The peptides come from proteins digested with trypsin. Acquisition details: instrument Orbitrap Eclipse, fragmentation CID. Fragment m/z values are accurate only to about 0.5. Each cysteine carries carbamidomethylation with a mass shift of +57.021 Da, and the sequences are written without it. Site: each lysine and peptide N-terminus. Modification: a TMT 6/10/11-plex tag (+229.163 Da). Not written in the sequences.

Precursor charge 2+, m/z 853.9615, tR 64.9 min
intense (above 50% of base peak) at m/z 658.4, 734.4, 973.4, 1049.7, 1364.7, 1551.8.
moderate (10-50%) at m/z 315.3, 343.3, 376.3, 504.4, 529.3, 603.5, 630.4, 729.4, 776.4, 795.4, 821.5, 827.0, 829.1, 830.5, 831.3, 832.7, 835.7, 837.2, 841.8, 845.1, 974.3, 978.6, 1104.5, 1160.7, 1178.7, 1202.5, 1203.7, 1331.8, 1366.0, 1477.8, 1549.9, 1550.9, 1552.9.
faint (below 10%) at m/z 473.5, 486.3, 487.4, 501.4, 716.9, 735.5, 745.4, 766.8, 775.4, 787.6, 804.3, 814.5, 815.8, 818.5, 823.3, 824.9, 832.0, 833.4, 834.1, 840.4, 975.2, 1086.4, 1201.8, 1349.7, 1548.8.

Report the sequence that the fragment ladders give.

For the precursor at m/z 853.9615 in charge state 2+, the neutral mass is 1705.908 Da.

We read the y series from the C-terminus, starting from water plus a proton (19.018):
y1 376.3: +357.3 = K(+229.16)
y2 504.4: +128.1 = Q
y3 603.5: +99.1 = V
y4 734.4: +130.9 = M
y6 978.6: +244.2 = a gap that could be D + E, or F + P, or L/I + M, or M(+15.99) + P
y7 1049.7: +71.1 = A
y8 1178.7: +129.0 = E
y9 1364.7: +186.0 = W
Between the last y ion and the whole peptide (MH+): 342.2 = L/I with the terminal +229.16

b series from the N-terminal end, starting value H+ (1.007):
b1 343.3: +342.3 = L/I with the terminal +229.16
b2 529.3: +186.0 = W
b3 658.4: +129.1 = E
b4 729.4: +71.0 = A
b6 973.4: +244.0 = a gap that could be D + E, or F + P, or L/I + M, or M(+15.99) + P
b7 1104.5: +131.1 = M
b8 1203.7: +99.2 = V
b9 1331.8: +128.1 = Q
From the last b ion up to MH+ less water: 357.1 = K(+229.16)

What the steps support is LWEA<gap 244.0>MVQK; they leave the rest open. Each L may be isoleucine.

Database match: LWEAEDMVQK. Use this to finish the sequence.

The gap of 244.0 is ED, calculated 244.070.
Total: 1705.911 Da calculated, 1705.908 Da from the precursor.

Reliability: 99%
Annotation: [(734.4, "y4+"), (973.4, "b6+"), (1364.7, "y9+"), (1049.7, "y7+"), (658.4, "b3+"), (1203.7, "b8+"), (1178.7, "y8+"), (845.1, "prec-H2O++"), (729.4, "b4+"), (978.6, "y6+"), (376.3, "y1+"), (504.4, "y2+"), (343.3, "b1+"), (1104.5, "b7+"), (1331.8, "b9+"), (603.5, "y3+"), (529.3, "b2+"), (974.3, "b6+ 13C"), (630.4, "a3+"), (1160.7, "y8-H2O+"), (830.5, "a5+"), (315.3, "a1+"), (487.4, "y2-NH3+"), (501.4, "a2+"), (1086.4, "b7-H2O+"), (735.5, "y4+ 13C"), (840.4, "b5-H2O+"), (486.3, "y2-H2O+")]